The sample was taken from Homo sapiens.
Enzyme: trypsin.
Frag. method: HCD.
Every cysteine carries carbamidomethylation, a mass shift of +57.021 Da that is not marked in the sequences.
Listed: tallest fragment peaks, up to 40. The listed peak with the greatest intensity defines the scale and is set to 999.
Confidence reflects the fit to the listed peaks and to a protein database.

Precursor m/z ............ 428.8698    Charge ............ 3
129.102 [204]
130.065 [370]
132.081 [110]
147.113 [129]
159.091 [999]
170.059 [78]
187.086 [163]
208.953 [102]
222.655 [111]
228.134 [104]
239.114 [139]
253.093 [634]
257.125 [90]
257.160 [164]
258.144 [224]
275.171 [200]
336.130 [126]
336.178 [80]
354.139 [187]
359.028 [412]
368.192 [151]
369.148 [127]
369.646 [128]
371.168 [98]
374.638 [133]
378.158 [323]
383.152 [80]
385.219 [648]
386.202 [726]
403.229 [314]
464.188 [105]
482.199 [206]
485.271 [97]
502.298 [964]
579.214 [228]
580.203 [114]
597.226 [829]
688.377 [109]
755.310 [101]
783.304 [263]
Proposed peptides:
- DHTQDWVQQK - 99%
Precursor mass error: -1.5 ppm; Share of listed intensity explained: 78%; Cleavages seen: 8 of 9; Precursor neutral mass: 1283.588 Da; Residues the ladder does not order: D1-H2
Assignments:
129.102 [204] y1-H2O
130.065 [370] unknown
132.081 [110] unknown
147.113 [129] y1
159.091 [999] imm. W
170.059 [78] unknown
187.086 [163] unknown
208.953 [102] unknown
222.655 [111] unknown
228.134 [104] int VQ
239.114 [139] int HT
253.093 [634] b2
257.125 [90] int QQ
257.160 [164] y2-H2O
258.144 [224] y2-NH3
275.171 [200] y2
336.130 [126] b3-H2O
336.178 [80] y5-NH3++
354.139 [187] b3
359.028 [412] unknown
368.192 [151] unknown
369.148 [127] unknown
369.646 [128] unknown
371.168 [98] unknown
374.638 [133] unknown
378.158 [323] unknown
383.152 [80] b6-H2O++
385.219 [648] y3-H2O
386.202 [726] y3-NH3
403.229 [314] y3
464.188 [105] b4-H2O
482.199 [206] b4
485.271 [97] y4-NH3
502.298 [964] y4
579.214 [228] b5-H2O
580.203 [114] b5-NH3
597.226 [829] b5
688.377 [109] y5
755.310 [101] a6
783.304 [263] b6